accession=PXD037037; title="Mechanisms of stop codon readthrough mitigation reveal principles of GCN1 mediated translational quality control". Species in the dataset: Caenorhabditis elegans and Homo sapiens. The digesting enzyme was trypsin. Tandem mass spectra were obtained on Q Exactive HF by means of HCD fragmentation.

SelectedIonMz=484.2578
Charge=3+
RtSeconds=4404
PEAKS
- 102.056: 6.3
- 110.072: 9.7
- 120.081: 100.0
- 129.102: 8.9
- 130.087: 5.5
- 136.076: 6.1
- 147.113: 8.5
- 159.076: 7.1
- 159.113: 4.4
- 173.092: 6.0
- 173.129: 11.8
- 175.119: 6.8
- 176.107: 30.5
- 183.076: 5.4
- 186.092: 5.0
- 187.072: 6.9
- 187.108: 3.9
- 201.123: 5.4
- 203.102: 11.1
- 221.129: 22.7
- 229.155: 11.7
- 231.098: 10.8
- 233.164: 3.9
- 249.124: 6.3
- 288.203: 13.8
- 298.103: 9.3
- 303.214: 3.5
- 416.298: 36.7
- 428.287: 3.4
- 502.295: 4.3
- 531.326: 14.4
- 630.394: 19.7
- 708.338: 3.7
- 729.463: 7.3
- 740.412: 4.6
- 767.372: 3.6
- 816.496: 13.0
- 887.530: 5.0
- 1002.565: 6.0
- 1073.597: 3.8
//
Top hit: FTEADASVVDIRK (confident, 99%)
Mods: none
Formula: C63H103N17O22
Mass error: +3.6 ppm
Share of listed intensity explained: 68%
Bonds covered: 11 of 12
From protein: Charged multivesicular body protein 7 (chmp-7, Q22718)
Protein positions: 211-223
Precursor neutral mass: 1449.752 Da
Fragment assignments: {"E immonium": 102.056, "F immonium": 120.081, "y1-H2O": 129.102, "y1-NH3": 130.087, "y1": 147.113, "int. AS": 159.076, "int. SV-CO": 159.113, "int. AD": 187.072, "int. SV": 187.108, "int. TE-CO": 203.102, "a2": 221.129, "int. TE": 231.098, "b2": 249.124, "y2": 303.214, "y3": 416.298, "y4": 531.326, "y5": 630.394, "y6": 729.463, "y7": 816.496, "y8": 887.530, "y9": 1002.565, "y10": 1073.597}